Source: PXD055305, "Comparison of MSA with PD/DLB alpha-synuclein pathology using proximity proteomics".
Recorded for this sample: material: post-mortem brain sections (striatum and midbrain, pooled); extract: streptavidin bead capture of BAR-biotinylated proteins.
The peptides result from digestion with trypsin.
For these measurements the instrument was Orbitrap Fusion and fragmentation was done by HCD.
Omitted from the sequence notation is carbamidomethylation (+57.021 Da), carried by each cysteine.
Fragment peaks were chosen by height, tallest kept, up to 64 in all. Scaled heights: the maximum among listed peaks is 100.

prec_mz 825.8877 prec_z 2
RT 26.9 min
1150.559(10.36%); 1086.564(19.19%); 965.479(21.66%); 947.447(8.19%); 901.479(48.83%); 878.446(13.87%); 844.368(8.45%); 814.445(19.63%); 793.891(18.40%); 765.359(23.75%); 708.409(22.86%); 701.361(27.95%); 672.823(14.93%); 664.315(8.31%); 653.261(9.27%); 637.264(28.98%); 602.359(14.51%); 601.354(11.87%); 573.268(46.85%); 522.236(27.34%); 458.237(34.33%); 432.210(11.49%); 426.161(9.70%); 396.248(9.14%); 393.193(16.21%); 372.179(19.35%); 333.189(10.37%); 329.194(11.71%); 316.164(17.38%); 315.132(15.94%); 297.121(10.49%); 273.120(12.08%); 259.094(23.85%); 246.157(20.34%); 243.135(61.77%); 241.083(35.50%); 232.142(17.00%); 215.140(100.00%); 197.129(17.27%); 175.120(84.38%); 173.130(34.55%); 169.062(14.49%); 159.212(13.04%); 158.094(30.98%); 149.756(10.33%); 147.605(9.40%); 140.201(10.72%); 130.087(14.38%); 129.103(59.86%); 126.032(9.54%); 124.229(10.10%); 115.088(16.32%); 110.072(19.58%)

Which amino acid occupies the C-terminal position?
R, that is, arginine.

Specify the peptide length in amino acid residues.
The peptide has 14 residues.

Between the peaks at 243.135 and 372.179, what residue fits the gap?
Delta = 129.044; match: glutamate (E) (residue mass 129.043).

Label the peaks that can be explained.
- y1-17, 158.094
- y1, 175.120
- a2, 215.140
- b2, 243.135
- y2, 246.157
- int. GQS, 273.120
- int. EGQ-18, 297.121
- int. EGQ, 315.132
- y3-64, 329.194
- b3, 372.179
- y3, 393.193
- y4-64, 458.237
- y4, 522.236
- y5-64, 573.268
- y5, 637.264
- y6-64, 701.361
- y6, 765.359
- prec-64^2, 793.891
- y7-64, 814.445
- y7, 878.446
- y8-64, 901.479
- y8, 965.479
- y10-64, 1086.564
- y10, 1150.559

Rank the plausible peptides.
LEEEGQSLKDEM[Oxidation]AR
Match probability: 0.90

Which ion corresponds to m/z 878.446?
That peak, m/z 878.446, is y7: the last 7 residues (LKDEMAR), charge 1+.

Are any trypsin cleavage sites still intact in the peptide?
Yes: after K9 (1 in all).